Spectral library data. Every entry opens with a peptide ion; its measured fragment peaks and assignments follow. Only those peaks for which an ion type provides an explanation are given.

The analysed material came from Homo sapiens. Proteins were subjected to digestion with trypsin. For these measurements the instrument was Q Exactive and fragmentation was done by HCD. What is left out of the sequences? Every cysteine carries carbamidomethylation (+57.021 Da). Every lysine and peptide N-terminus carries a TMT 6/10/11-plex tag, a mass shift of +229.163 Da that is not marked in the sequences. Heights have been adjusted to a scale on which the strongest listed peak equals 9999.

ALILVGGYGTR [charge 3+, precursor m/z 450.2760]
709.363:1842 y7; 640.460:3945 b4; 612.465:333 a4; 610.295:6801 y6;
593.266:451 y6-NH3; 553.273:1201 y5; 527.376:9320 b3; 499.381:1195 a3;
496.252:622 y4; 479.225:396 y4-NH3; 414.291:9999 b2; 386.297:1268 a2;
335.134:138 GGYG internal; 333.188:1561 y3; 316.162:962 y3-NH3; 301.207:3259 b1;
278.113:258 GGY internal; 273.212:653 a1; 259.140:393 y2-NH3; 230.170:2146 intact tag;
221.092:290 GY internal; 193.097:554 GY-CO internal; 175.119:1545 y1; 159.076:352 GT internal;
158.092:1133 y1-NH3; 136.076:2164 immonium Y
Confidence in the match: confident

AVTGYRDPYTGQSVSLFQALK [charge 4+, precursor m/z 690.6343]
992.537:944 b7; 975.511:989 b7-NH3; 963.000:845 b16²⁺; 953.999:820 b16-H2O²⁺;
906.459:3593 b15²⁺; 897.454:5366 b15-H2O²⁺; 862.946:1926 b14²⁺; 853.941:763 b14-H2O²⁺;
835.526:1802 y5; 813.409:4670 b13²⁺; 804.404:2773 b13-H2O²⁺; 769.894:5493 b12²⁺;
705.865:2134 b11²⁺; 688.456:2895 y4; 677.354:2198 b10²⁺; 671.429:2071 y4-NH3;
670.445:586 y4-H2O; 668.350:626 b10-H2O²⁺; 626.830:2057 b9²⁺; 560.397:7616 y3;
558.345:424 b4; 545.299:490 b8²⁺; 501.322:563 b3; 496.772:3320 b7²⁺;
489.360:8178 y2; 473.329:792 a3; 400.276:933 b2; 376.276:9999 y1;
301.207:1333 b1; 276.134:1321 FQ internal; 230.170:4665 intact tag; 201.124:400 VT internal;
187.108:389 SV internal; 173.128:691 VT-CO internal; 169.097:387 SV-H2O internal; 159.113:688 SV-CO internal;
136.076:905 immonium Y; 120.081:6298 immonium F
Confidence in the match: confident